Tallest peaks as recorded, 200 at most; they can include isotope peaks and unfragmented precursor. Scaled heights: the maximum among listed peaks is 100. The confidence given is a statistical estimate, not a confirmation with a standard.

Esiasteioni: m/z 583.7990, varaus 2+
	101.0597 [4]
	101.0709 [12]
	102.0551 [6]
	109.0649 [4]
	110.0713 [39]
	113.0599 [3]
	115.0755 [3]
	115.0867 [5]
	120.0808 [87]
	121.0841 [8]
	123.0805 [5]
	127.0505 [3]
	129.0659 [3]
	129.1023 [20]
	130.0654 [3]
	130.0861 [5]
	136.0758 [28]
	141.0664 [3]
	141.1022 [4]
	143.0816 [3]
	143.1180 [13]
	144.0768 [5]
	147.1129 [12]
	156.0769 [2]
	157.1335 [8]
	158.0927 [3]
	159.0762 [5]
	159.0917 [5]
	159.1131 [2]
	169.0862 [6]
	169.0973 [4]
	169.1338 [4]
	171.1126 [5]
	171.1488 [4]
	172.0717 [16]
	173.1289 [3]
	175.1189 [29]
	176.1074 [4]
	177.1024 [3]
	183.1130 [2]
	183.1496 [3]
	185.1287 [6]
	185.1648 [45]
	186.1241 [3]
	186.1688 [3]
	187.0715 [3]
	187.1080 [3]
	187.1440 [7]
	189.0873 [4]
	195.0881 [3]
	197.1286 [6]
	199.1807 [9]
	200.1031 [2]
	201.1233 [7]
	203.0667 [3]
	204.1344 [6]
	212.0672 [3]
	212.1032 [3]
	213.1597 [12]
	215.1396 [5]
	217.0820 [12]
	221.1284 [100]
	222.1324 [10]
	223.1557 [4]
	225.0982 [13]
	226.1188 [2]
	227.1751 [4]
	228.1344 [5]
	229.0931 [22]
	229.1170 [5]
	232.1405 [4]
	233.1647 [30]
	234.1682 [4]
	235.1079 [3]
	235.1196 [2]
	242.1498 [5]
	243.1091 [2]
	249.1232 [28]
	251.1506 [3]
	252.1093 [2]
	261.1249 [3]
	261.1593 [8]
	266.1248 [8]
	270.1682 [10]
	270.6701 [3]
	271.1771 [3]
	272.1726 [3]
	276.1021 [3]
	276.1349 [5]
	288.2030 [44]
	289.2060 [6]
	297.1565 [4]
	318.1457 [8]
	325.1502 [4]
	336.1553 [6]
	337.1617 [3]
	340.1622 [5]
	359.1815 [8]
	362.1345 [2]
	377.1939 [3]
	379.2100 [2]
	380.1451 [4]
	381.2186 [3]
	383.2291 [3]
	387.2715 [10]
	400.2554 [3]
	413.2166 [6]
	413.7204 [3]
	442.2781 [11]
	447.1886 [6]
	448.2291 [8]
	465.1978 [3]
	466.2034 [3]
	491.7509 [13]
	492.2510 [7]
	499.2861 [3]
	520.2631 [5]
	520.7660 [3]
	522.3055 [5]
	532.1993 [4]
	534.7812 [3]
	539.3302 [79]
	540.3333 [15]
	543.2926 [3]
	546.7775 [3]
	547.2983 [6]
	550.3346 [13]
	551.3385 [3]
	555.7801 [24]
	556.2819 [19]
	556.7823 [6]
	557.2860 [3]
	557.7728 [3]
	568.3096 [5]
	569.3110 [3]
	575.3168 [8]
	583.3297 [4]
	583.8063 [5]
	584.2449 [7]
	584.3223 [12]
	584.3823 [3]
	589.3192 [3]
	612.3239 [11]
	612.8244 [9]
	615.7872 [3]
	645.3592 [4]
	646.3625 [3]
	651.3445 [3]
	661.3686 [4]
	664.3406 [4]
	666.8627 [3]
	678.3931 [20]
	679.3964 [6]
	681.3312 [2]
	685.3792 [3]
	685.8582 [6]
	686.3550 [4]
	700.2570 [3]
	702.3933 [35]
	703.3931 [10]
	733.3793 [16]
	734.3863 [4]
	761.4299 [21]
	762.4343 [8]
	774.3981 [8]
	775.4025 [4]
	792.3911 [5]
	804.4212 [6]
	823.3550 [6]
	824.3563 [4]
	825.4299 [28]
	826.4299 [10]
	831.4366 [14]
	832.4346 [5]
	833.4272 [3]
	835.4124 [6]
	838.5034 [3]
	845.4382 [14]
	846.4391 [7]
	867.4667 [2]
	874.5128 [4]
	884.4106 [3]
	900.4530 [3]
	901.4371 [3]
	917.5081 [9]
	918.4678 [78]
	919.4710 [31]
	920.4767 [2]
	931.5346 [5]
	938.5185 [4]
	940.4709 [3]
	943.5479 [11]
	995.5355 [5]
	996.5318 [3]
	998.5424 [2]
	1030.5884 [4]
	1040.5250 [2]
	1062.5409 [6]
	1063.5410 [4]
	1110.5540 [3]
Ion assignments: 175.1189 is y1 +R; 288.2030 is y2 +L; 387.2715 is y3 +V; 550.3346 is y4 +Y; 678.3931 is y5 +Q; 825.4299 is y6 +M(ox); 413.2166 is y6++; 938.5185 is y7 +I; 995.5355 is y8 +G; 172.0717 is b2 +NG; 229.0931 is b3 +G; 158.0927 is y1-NH3; 271.1771 is y2-NH3; 661.3686 is y5-NH3; 761.4299 is y6-CH4SO; 381.2186 is y6-CH4SO++; 874.5128 is y7-CH4SO; 931.5346 is y8-CH4SO; 212.0672 is b3-NH3; 325.1502 is b4-NH3; 144.0768 is a2; 583.8063 is precursor++; 101.0709 is imm Q; 136.0758 is imm Y; 289.2060 is y2 isotope; 413.7204 is y6++ isotope; 551.3385 is y4 isotope; 679.3964 is y5 isotope; 762.4343 is y6-CH4SO isotope; 826.4299 is y6 isotope; 996.5318 is y8 isotope
Sequence: NGGIM(ox)QYVLR, good, 90%
Modifications: oxidation on M5
Formula: C50H83N15O15S
Calculated monoisotopic mass: 1165.5914 Da
Share of listed intensity explained: 19%
Protein: Aconitate hydratase (acnA, A0ABY3H1X5)
Organism: Streptomyces albidoflavus
Measured neutral mass: 1165.583 Da
Order not shown by the fragments: N1-G2

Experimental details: Enzyme used for proteolysis: trypsin. Spectra were acquired by HCD fragmentation; the instrument was Orbitrap Exploris 480.